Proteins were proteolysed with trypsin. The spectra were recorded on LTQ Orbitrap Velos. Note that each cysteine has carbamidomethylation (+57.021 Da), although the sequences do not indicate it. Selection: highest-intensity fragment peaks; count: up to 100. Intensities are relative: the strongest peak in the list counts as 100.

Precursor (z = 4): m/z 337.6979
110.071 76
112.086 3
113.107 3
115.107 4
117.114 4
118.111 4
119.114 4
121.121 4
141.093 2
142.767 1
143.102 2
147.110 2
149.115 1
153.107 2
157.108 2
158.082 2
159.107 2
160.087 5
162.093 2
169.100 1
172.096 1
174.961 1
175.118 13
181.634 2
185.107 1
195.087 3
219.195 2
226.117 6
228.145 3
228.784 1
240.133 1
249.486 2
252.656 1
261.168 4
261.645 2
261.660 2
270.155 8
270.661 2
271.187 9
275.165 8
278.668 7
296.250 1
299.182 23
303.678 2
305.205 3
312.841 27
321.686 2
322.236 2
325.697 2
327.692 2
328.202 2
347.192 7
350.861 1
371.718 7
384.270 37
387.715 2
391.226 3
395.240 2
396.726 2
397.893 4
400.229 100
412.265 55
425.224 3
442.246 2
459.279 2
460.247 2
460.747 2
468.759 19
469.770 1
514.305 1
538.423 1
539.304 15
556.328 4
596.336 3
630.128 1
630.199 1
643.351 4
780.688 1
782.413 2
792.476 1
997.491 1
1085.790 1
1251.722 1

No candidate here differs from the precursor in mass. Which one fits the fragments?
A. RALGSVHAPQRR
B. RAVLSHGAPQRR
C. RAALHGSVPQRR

Choice C, RAALHGSVPQRR. Ion matches (b and y): 8 for A, 8 for B and 18 for C.

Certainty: confident, 99%
Ions assigned:
ion	m/z
imm H	110.071
imm R-NH3	112.086
y1-H2O	157.108
y1	175.118
int(HG)	195.087
int(PQ)	226.117
b2	228.145
y4-NH3^2+	270.155
a3	271.187
b5^2+	275.165
y4^2+	278.668
b3	299.182
b6^2+	303.678
y8^3+	312.841
y5^2+	328.202
b7^2+	347.192
y6^2+	371.718
a4	384.270
y7-H2O^2+	391.226
b4-NH3	395.240
b8^2+	396.726
y11^3+	397.893
y7^2+	400.229
b4	412.265
y3-NH3	442.246
y3	459.279
y8-NH3^2+	460.247
y8^2+	468.759
y4-NH3	539.304
y4	556.328
y11^2+	596.336